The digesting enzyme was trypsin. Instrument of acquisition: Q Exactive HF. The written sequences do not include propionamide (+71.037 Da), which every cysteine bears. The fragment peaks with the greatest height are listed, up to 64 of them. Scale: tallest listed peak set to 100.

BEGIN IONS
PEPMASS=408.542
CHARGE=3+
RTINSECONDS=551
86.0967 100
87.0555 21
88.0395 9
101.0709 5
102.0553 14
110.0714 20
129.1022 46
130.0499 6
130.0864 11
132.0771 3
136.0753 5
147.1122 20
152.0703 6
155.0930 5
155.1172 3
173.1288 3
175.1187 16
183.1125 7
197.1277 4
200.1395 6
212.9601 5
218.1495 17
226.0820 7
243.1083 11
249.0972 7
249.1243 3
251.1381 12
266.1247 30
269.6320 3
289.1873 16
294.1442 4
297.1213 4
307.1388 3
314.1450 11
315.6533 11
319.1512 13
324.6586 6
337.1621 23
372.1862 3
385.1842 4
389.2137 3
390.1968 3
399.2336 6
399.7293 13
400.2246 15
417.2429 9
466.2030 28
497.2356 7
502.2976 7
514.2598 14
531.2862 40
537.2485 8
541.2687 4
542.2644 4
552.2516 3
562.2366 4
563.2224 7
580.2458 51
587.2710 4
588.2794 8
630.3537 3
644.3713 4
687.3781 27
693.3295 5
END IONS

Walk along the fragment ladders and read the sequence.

Precursor: m/z 408.542; charge: 3+; neutral mass: 1222.604 Da.

For the y series, read from the C-terminus and start from water plus a proton (19.018):
y1 147.1122: +128.0944 = K
y2 218.1495: +71.0373 = A
y3 289.1873: +71.0378 = A
y4 417.2429: +128.0556 = Q
y5 531.2862: +114.0433 = N
y6 644.3713: +113.0851 = L/I
Subtracting the last y ion from MH+: 579.24 = a stretch of undetermined residues

b ions: N-terminus first, starting mass one proton (1.007):
b2 266.1247: +265.1174 = tentatively H + Q, order unknown
b3 337.1621: +71.0374 = A
b4 466.2030: +129.0409 = E
b5 580.2458: +114.0428 = N
b6 693.3295: +113.0837 = L/I

Partial sequence: (265.1174 Da)AENLNQAAK. L = Leu or Ile.

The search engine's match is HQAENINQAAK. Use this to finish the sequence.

HQ weighs 265.117, for the gap of 265.1174.
Peptide mass: 1222.605 Da (calculated).

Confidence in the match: secure, 99%
Explained peaks: 147.11 -> y(1)+, 218.15 -> y(2)+, 289.19 -> y(3)+, 417.24 -> y(4)+, 531.29 -> y(5)+, 644.37 -> y(6)+, 266.12 -> b(2)+, 337.16 -> b(3)+, 466.20 -> b(4)+, 580.25 -> b(5)+, 693.33 -> b(6)+, 129.10 -> y(1)-H2O+, 130.09 -> y(1)-NH3+, 200.14 -> y(2)-H2O+, 399.23 -> y(4)-H2O+, 514.26 -> y(5)-NH3+, 249.10 -> b(2)-NH3+, 319.15 -> b(3)-H2O+, 562.24 -> b(5)-H2O+, 563.22 -> b(5)-NH3+, 552.25 -> a(5)+, 243.11 -> NQ internal, 314.15 -> NQA internal, 385.18 -> NQAA internal, 86.10 -> imm(L/I), 87.06 -> imm(N), 101.07 -> imm(Q), 102.06 -> imm(E), 110.07 -> imm(H)
Probable co-eluting peptide: KGQIVDR (2+, m/z 408.24): 175.12 -> y(1)+, 389.21 -> y(3)+, 502.30 -> y(4)+, 630.35 -> y(5)+, 687.38 -> y(6)+